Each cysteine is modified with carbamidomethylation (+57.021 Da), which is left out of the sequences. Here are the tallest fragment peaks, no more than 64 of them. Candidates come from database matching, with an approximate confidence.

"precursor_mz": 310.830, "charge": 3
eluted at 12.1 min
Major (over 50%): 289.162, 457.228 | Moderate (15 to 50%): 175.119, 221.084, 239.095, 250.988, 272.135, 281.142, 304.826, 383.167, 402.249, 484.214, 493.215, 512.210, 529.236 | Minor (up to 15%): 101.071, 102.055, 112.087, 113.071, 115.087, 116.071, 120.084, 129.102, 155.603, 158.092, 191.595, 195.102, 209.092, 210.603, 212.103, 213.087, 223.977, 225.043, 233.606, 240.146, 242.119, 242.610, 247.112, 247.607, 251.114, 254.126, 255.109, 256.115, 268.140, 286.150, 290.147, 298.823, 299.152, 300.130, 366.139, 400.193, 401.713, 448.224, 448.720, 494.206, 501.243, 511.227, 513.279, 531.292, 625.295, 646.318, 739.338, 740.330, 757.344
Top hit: QRDELNR
Est. probability: 99%
Modified residues: none
Intensity explained: 51%
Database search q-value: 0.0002
Species: Mus musculus
Order not shown by the fragments: none
Peak assignments:
| m/z | ion |
|---|---|
| 175.119 | y1 |
| 289.162 | y2 |
| 402.249 | y3 |
| 531.292 | y4 |
| 646.318 | y5 |
| 401.713 | y6++ |
| 400.193 | b3 |
| 529.236 | b4 |
| 158.092 | y1-NH3 |
| 272.135 | y2-NH3 |
| 513.279 | y4-H2O |
| 268.140 | b2-NH3 |
| 383.167 | b3-NH3 |
| 191.595 | b3-H2O++ |
| 511.227 | b4-H2O |
| 512.210 | b4-NH3 |
| 256.115 | b4-H2O++ |
| 625.295 | b5-NH3 |
| 739.338 | b6-NH3 |
| 101.071 | a1 |
| 501.243 | a4 |
| 304.826 | precursor-H2O+++ |
| 102.055 | E immonium |
| 112.087 | R-NH3 immonium |

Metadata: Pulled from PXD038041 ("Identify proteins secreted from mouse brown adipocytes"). The biological source of the sample is Mus musculus. Proteolysis: trypsin. Data acquired on Q Exactive.